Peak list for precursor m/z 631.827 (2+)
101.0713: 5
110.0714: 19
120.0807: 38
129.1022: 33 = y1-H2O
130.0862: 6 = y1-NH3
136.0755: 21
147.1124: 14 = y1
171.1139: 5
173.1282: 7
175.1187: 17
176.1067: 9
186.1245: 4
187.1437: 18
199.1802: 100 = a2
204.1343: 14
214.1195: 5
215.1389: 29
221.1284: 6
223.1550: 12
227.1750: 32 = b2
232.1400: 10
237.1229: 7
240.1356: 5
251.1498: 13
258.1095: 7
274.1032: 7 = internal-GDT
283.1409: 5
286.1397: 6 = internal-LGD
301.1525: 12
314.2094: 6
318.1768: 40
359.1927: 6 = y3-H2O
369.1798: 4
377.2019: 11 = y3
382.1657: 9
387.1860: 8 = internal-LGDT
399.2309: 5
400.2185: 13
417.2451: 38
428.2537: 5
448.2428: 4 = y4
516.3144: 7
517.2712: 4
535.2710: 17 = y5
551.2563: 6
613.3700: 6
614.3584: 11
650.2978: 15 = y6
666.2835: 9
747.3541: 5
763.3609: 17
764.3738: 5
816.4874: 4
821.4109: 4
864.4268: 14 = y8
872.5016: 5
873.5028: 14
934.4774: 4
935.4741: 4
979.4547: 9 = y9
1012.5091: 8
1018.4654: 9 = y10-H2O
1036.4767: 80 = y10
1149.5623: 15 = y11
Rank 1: ILGDTLDSATEK
Confidence: high, 99%
Mods: none; Matched intensity: 43%; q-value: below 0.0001; Neutral mass: 1261.639 Da; Residues the ladder does not order: T5-L6, T10-E11

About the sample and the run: Origin (species): Maribacter sp. MAR_2009_72. Experimental condition: strain: MAR_2009_72 (DSM 29384); material: cells; medium: HaHa_100V with 0.3 g/L casamino acids; treatment: galactose; dose: 2 g/L; time: harvest at OD600 0.25. The peptides come from proteins digested with trypsin. Data were collected with HCD fragmentation on Q Exactive HF.